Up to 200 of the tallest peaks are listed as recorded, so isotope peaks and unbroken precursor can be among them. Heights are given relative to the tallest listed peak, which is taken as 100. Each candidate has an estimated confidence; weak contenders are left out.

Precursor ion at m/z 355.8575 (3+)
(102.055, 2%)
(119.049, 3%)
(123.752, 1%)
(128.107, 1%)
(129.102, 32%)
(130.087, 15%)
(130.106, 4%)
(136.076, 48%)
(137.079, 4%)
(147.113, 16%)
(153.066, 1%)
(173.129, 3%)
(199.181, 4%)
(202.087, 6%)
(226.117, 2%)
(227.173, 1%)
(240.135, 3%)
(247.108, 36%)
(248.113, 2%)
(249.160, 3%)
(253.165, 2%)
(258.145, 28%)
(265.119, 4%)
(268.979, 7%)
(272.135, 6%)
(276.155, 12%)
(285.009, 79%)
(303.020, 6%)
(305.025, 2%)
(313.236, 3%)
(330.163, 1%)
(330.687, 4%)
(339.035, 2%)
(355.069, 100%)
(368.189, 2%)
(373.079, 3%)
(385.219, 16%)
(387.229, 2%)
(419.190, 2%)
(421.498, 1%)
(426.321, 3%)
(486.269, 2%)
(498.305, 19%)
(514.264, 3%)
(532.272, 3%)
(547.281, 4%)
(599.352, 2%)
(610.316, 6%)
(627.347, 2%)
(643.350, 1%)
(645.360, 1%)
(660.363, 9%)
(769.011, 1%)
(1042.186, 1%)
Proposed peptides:
1) EYIIRDEK (confidence 0.99)
Modified residues: none | Calculated mass: 1064.5502 Da | Mass error: +0.4 ppm | Intensity explained: 42% | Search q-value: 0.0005 | Source protein: Uncharacterized protein YydD (yydD, Q45598) | Residues: 148-155 | Organism: Bacillus subtilis | Precursor neutral mass: 1064.551 Da | Order not fixed by the main ion series: E1-Y2, R5-D6
Assignments:
  136.076 Y immonium
  129.102 y1-H2O
  258.145 y2-H2O
  498.305 internal IIRD
  385.219 internal IRD
  147.113 y1
  130.087 y1-NH3
  276.155 y2
  660.363 y5
  330.687 y5(2+)
  265.119 a2
  547.281 y4
  130.106 y1-H2O isotope
  137.079 Y immonium isotope
  514.264 internal IRDE
  387.229 y6(2+)
  102.055 a1

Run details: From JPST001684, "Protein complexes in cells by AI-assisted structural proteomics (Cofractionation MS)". The specimen is from Bacillus subtilis subsp. subtilis str. 168. Recorded for this sample: strain: 168. Protease used: trypsin. Measurements were performed with Q Exactive as the instrument.